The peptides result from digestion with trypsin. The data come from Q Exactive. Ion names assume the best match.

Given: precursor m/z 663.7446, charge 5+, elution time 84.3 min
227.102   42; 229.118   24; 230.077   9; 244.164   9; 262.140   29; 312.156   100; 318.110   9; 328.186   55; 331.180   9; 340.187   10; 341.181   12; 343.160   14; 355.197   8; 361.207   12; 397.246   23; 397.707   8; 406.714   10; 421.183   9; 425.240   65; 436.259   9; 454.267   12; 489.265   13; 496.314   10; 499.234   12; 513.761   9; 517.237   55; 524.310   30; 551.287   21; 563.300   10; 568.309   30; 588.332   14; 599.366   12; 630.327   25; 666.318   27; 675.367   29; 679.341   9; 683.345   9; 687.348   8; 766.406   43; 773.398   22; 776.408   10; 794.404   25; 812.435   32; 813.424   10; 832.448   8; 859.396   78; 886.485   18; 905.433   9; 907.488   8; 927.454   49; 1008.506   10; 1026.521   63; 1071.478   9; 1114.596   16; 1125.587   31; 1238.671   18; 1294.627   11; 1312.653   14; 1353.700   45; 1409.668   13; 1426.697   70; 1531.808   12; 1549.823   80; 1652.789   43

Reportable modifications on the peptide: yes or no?
No modifications to list.

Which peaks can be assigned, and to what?
- y2 +DK, 262.140
- y3 +V, 361.207
- y4 +Q, 489.265
- y5 +V, 588.332
- y6 +S, 675.367
- y7 +H, 812.435
- y7²⁺, 406.714
- y8 +D, 927.454
- y9 +V, 1026.521
- y9²⁺, 513.761
- y10 +V, 1125.587
- y10²⁺, 563.300
- y11 +L, 1238.671
- y12 +D, 1353.700
- y14 +PV, 1549.823
- b3 +KAM, 331.180
- b5 +AD, 517.237
- b6 +L, 630.327
- b7 +G, 687.348
- b9 +GD, 859.396
- b11 +PD, 1071.478
- b13 +KI, 1312.653
- b14 +N, 1426.697
- b16 +PE, 1652.789
- y7-H2O, 794.404
- y7-H2O²⁺, 397.707
- y9-H2O, 1008.506
- y14-H2O, 1531.808
- y14-H2O²⁺, 766.406
- b5-H2O, 499.234
- b13-H2O, 1294.627
- b14-NH3, 1409.668
- int PE, 227.102
- int DL, 229.118
- int GGD, 230.077
- int PVD, 312.156
- int MAD, 318.110
- int VDL, 328.186
- int PEI, 340.187
- int PDK, 341.181
- int QVD, 343.160
- int IPVD, 425.240
- int PDKI, 454.267
- int PVDLV, 524.310
- int PDKIN, 568.309

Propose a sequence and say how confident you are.
KAMADLGGDPDKINPEIPVDLVVDHSVQVDK
Estimated confidence: 99%

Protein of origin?
Aconitate hydratase (acnA, A0A0B6AKJ4), residues 106 to 136.

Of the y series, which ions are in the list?
y2, y3, y4, y5, y6, y7, y8, y9, y10, y11, y12 and y14.

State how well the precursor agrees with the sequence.
Error in ppm: +0.1 (calculated m/z 663.7446).

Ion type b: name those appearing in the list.
b3, b5, b6, b7, b9, b11, b13, b14 and b16.